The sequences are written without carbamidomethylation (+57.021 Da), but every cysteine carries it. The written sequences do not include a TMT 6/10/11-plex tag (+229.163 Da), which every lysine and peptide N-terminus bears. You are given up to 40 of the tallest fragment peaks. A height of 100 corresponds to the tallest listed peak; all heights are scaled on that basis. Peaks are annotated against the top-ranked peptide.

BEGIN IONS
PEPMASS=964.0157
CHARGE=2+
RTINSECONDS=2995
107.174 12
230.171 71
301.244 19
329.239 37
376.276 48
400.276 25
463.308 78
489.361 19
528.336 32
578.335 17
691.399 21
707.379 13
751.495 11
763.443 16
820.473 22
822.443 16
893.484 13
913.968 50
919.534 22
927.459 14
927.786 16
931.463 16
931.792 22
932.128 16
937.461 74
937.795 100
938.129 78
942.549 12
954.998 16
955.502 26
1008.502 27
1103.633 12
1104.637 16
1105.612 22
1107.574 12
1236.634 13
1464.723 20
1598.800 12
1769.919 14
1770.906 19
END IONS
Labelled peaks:
y1 +K 376.276
y2 +S 463.308
y3 +D 578.335
y4 +E 707.379
y5 +L 820.473
y6 +V 919.534
y9 +MAD 1236.634
y12 +AQY 1598.800
b1 +V 329.239
b2 +A 400.276
b3 +Q 528.336
b4 +Y 691.399
b5 +M 822.443
b6 +A 893.484
b7 +D 1008.502
b8 +V 1107.574
b11 +LED 1464.723
a1 301.244
precursor-17^2 955.502
cleaved tag 230.171
Possible sequences:
  VAQYMADVLEDSK, probability 99%
Modified residues: only the fixed ones | Chemical formula: C79[13C]8H141N17[15N]2O27S | Monoisotopic mass: 1926.0174 Da | Mass error: -0.3 ppm | Matched intensity: 50% | From protein: V-type proton ATPase subunit C 1 (Atp6v1c1, Q5FVI6) | Residues: 72-84 | Neutral mass: 1926.017 Da | Residues whose order the peaks leave open: none

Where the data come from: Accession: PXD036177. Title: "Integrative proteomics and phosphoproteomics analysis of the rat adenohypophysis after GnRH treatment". The sample was taken from Rattus norvegicus. Recorded for this sample: material: adenohypophysis; multiplexed conditions: negative control and GnRH (gonadorelin) treated. Protease used: trypsin. For these measurements the instrument was Q Exactive HF and fragmentation was done by HCD.